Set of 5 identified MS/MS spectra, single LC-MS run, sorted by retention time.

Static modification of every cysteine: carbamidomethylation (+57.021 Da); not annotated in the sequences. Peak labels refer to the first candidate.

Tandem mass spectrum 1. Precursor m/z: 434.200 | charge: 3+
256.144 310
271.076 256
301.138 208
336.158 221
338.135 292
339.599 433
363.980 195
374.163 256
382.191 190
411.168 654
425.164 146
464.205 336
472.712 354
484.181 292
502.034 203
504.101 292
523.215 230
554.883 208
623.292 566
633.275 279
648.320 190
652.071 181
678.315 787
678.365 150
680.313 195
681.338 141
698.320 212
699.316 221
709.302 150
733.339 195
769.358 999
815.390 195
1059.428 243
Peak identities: 464.21: y10-NH3 2+; 472.71: y10 2+; 678.32: y8; 680.31: b7; 815.39: y9; 1059.43: y11
Plausible peptides:
1. AAVDEHGSGSGGTR | 90%
Elemental formula: C50H81N19O22
Neutral mass: 1299.578 Da

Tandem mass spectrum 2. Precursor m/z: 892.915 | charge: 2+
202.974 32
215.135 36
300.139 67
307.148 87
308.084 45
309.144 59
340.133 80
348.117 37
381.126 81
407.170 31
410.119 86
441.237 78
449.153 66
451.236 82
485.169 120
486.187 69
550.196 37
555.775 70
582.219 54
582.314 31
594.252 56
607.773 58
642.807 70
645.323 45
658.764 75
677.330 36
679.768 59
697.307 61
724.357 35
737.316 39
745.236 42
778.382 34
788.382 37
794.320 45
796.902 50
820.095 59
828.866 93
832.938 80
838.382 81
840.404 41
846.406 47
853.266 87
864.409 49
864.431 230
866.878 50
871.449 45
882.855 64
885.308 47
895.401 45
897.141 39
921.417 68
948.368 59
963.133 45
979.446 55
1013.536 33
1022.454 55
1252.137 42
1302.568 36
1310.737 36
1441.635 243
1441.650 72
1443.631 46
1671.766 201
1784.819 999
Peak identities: 215.14: b2; 441.24: b4; 846.41: y7-H2O; 864.43: y7; 921.42: b8; 979.45: y8; 1441.64: y12; 1784.82: precursor
Plausible peptides:
1. LTEPMAYDPADDRYK | 90%
Elemental formula: C78H117N19O27S
Neutral mass: 1783.815 Da

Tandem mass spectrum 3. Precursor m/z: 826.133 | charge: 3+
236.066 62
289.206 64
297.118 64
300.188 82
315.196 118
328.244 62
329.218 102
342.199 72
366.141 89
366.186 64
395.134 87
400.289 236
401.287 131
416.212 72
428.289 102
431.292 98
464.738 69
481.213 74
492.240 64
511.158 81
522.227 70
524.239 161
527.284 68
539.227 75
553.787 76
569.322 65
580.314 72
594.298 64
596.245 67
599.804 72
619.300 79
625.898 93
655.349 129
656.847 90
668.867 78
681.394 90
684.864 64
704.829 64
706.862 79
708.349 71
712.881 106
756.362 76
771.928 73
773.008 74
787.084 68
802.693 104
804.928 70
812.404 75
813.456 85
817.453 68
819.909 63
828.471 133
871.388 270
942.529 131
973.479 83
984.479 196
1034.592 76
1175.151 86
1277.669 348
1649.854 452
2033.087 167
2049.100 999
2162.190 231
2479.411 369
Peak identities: 400.29: a4; 428.29: b4; 599.80: y10 2+; 619.30: y5; 681.39: internal PVKDQL; 684.86: y12 2+; 756.36: y6; 871.39: y7; 984.48: y8; 2049.10: y18; 2162.19: y19
Plausible peptides:
1. KSVIPVKDQLGLTLLDHDETVR | 90%
Elemental formula: C109H186N30O35
Neutral mass: 2475.377 Da

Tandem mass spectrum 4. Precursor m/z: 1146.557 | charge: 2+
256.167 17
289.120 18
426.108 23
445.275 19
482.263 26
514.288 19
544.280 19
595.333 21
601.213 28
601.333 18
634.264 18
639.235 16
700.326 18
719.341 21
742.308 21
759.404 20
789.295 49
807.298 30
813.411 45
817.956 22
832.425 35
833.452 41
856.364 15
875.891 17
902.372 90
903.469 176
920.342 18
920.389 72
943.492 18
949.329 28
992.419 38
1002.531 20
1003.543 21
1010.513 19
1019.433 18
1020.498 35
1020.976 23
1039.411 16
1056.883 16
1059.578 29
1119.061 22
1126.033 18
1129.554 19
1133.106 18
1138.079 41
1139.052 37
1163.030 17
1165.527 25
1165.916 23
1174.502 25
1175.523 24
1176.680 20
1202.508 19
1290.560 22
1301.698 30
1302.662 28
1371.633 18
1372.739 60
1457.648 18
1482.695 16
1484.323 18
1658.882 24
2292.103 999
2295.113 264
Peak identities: 445.28: y4; 601.21: b6-H2O; 719.34: y6; 789.30: b8-H2O; 807.30: b8; 832.43: y7; 902.37: b9-H2O; 903.47: y8; 920.39: b9; 1002.53: y9; 1003.54: y9 13C; 1290.56: b13; 1301.70: y12; 1371.63: b14-H2O; 1372.74: y13; 2292.10: precursor
Plausible peptides:
1. SGETEDSTIADLAVALNCGQIK | 90%
Elemental formula: C94H158N26O38S
Neutral mass: 2291.099 Da

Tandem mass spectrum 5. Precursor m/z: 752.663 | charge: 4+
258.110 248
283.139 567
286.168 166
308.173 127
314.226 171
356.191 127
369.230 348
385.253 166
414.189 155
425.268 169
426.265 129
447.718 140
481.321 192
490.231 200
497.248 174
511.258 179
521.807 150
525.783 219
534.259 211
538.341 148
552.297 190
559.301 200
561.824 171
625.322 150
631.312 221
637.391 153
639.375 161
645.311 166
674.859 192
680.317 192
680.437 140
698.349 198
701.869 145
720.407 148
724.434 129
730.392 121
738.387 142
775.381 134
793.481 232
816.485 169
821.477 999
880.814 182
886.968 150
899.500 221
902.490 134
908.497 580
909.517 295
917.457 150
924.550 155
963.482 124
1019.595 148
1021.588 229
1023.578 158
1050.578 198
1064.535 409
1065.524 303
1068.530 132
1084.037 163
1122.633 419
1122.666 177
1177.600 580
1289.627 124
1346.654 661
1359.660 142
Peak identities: 283.14: internal PGQ; 308.17: internal HAV; 425.27: y3; 538.34: y4; 561.82: y9 2+; 724.43: y5; 821.48: y6; 886.97: b18 2+; 908.50: y7; 1021.59: y8; 1050.58: b21 2+; 1122.63: y9; 1359.66: b14-H2O
Plausible peptides:
1. EAIGPDTVMGHAVVPGQIITISPWLIHR | 90%
Elemental formula: C137H219N37O37S
Neutral mass: 3006.623 Da

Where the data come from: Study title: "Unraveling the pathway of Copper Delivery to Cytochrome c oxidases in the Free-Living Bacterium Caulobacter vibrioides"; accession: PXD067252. This sample is of Caulobacter vibrioides NA1000 origin. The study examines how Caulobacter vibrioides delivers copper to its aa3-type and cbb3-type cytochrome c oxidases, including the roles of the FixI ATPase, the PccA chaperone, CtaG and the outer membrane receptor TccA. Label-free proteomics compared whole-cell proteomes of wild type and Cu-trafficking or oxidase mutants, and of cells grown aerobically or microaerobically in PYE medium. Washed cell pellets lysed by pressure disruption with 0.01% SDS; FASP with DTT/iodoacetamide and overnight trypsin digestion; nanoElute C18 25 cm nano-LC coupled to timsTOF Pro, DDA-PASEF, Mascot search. Experimental condition: strain: NA1000; material: whole cells. Digest: trypsin. Data acquired on timsTOF Pro.